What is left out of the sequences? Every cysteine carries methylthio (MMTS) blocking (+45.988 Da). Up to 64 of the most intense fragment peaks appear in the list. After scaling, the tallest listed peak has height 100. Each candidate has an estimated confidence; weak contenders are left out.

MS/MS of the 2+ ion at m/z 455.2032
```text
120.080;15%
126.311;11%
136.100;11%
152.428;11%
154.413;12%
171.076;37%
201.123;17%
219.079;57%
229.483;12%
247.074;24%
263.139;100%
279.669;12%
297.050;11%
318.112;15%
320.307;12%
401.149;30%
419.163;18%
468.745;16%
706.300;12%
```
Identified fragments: 120.08 (imm(F)), 201.12 (TV internal), 219.08 (a2), 247.07 (b2), 263.14 (y2), 318.11 (b3), 401.15 (b4-18), 419.16 (b4)
Peptide call: DMATVEPF
How sure: 0.98
Share of listed intensity explained: 64%
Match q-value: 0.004
Protein's organism: Marchantia polymorpha
Observed mass: 908.392 Da

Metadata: Taxon: Marchantia polymorpha. The digesting enzyme was trypsin. Measured on Orbitrap Exploris 480 (HCD).